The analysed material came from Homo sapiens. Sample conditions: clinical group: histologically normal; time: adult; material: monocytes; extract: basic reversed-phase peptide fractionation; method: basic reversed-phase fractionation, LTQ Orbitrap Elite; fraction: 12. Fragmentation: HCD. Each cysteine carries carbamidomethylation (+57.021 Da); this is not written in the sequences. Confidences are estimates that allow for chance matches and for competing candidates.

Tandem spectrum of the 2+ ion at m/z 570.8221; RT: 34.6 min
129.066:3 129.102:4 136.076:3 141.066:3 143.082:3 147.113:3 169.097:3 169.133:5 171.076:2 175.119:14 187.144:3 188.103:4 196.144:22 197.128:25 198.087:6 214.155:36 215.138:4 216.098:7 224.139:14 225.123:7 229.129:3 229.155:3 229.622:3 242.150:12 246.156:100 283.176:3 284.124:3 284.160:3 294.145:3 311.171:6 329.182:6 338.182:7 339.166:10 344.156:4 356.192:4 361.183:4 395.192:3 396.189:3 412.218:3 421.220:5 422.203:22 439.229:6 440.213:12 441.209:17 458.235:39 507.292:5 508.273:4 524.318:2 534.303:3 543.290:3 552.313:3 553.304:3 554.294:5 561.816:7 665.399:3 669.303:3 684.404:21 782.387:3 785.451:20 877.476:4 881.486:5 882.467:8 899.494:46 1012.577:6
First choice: QLNTILPDAR
Probability: 0.99
Mods: none
Formula: C49H85N15O16
Precursor error: -0.2 ppm
Matched intensity: 79%
Bonds covered: 8 of 9
Source protein: Lysosome-associated membrane glycoprotein 1 (LAMP1, P11279)
Species: Homo sapiens
Labelled peaks: 246.16 = y2, 899.49 = y8, 458.24 = y4, 214.16 = a2, 197.13 = int TI-H2O, 684.40 = y6, 785.45 = y7, 441.21 = y4-NH3, 175.12 = y1, 224.14 = b2-H2O, 440.21 = b4-NH3, 242.15 = b2, 339.17 = b3-NH3, 882.47 = y8-NH3, 225.12 = b2-NH3, 338.18 = b3-H2O, 561.82 = prec-H2O(2+), 216.10 = int NT, 311.17 = int LNT-H2O, 198.09 = int NT-H2O, 1012.58 = y9, 439.23 = b4-H2O, 329.18 = int LNT, 881.49 = y8-H2O, 554.29 = y5-NH3, 188.10 = int NT-CO, 344.16 = y3-NH3, 877.48 = b8-H2O, 356.19 = b3, 361.18 = y3, 215.14 = int TI, 665.40 = b6-H2O, 552.31 = b5-H2O, 229.13 = y2-NH3, 187.14 = int TI-CO, 284.12 = int PDA